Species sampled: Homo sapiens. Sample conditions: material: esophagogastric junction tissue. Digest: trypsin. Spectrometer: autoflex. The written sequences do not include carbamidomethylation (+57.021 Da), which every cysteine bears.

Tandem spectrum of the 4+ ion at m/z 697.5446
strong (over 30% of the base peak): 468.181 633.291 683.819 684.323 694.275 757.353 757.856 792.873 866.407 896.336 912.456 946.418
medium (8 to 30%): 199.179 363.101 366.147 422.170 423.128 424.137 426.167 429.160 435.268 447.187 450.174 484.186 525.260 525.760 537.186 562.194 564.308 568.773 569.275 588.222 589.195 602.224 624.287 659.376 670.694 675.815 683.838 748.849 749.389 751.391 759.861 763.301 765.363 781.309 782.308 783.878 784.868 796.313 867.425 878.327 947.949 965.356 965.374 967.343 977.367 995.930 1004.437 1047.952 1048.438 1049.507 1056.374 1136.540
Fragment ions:
m/z 423.13: int(DCF)
m/z 429.16: int(PESD)
m/z 435.27: y3
m/z 450.17: b5-H2O
m/z 468.18: b5
m/z 525.26: y8^2+
m/z 525.76: y8^2+ 13C
m/z 564.31: y4
m/z 568.77: y9^2+
m/z 602.22: b11^2+
m/z 624.29: y10-H2O^2+
m/z 633.29: y10^2+
m/z 683.82: y11^2+
m/z 684.32: y11^2+ 13C
m/z 694.28: b7
m/z 748.85: y12-NH3^2+
m/z 749.39: y6
m/z 757.35: y12^2+
m/z 757.86: y12^2+ 13C
m/z 763.30: b8-H2O
m/z 781.31: b8
m/z 783.88: y13-H2O^2+
m/z 792.87: y13^2+
m/z 866.41: y14^2+
m/z 878.33: b9-H2O
m/z 896.34: b9
m/z 912.46: y7
m/z 946.42: y15^2+
m/z 1049.51: y8
m/z 1056.37: b10
m/z 1136.54: y9
Proposed peptide: GHDGTPESDCFAFTESHYNAELFR [near certain]
Mods: only the fixed ones | Monoisotopic mass: 2786.1667 Da | Mass error: -6.2 ppm | Bonds covered: 15 of 23 | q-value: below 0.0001 | Protein match: Rab GTPase-activating protein 1 (RABGAP1, Q9Y3P9) | Neutral mass: 2786.149 Da | Residues whose order the peaks leave open: G1-T5, P6-E7, N19-A20, L22-R24